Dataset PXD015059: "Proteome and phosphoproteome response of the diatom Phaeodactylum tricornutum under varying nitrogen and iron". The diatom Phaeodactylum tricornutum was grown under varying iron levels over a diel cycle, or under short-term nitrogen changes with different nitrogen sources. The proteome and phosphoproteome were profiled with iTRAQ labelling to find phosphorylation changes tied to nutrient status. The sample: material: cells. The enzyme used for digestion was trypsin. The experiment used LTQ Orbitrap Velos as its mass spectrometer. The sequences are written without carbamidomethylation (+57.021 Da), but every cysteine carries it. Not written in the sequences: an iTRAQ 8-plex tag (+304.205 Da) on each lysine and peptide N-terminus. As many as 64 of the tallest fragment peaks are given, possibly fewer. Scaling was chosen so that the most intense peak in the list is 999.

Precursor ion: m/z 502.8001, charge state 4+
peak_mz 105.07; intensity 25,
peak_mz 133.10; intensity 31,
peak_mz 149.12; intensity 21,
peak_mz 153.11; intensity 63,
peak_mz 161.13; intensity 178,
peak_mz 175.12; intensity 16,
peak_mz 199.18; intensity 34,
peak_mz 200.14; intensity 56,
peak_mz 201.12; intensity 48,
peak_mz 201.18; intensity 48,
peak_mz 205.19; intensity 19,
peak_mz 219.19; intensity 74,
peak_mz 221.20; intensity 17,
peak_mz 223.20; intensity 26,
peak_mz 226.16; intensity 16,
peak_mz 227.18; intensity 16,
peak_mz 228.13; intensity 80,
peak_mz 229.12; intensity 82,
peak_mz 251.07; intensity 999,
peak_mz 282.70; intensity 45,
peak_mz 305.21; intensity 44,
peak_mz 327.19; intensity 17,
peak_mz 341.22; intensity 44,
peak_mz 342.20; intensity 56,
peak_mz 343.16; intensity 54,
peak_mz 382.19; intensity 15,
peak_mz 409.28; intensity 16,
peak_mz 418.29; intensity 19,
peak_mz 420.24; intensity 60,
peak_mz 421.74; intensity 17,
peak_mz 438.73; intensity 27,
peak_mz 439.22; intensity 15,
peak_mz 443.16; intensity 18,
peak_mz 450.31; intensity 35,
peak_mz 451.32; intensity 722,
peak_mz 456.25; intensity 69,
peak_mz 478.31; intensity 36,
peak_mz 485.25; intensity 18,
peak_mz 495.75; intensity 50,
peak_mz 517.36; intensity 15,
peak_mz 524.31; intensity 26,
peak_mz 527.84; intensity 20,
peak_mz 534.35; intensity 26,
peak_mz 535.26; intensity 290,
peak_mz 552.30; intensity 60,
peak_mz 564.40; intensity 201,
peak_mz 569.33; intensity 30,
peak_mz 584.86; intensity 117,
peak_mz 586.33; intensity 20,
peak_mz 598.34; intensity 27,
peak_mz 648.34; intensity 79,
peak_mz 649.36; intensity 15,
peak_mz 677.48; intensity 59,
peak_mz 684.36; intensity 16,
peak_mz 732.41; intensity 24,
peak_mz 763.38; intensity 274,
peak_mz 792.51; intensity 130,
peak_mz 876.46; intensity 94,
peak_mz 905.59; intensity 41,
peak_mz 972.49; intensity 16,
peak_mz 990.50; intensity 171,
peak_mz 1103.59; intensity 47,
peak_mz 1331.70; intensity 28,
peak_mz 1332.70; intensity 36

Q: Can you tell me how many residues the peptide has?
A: Length: 12 residues.

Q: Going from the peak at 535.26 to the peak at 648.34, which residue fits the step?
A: A gap of 113.08 fits leucine or isoleucine (L/I), residue mass 113.08.

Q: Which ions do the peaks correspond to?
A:
451.32	y1 +K
226.16	y1++
564.40	y2 +I
282.70	y2++
677.48	y3 +L
792.51	y4 +D
905.59	y5 +I
420.24	b1 +D
535.26	b2 +D
648.34	b3 +L
763.38	b4 +D
876.46	b5 +L
990.50	b6 +N
1103.59	b7 +L
1331.70	b9 +ID
972.49	b6-H2O
199.18	int(LI-CO)
200.14	int(LN-CO)
201.12	int(DL-CO)
227.18	int(LI)
228.13	int(LN)
229.12	int(DL)
341.22	int(LNL)
342.20	int(LDL)
343.16	int(DLN)
456.25	int(LDLN)
305.21	tag ion
1332.70	b9 13C

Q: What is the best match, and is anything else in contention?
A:
* DDLDLNLIDLIK	high

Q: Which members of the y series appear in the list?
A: y1, y2, y3, y4 and y5.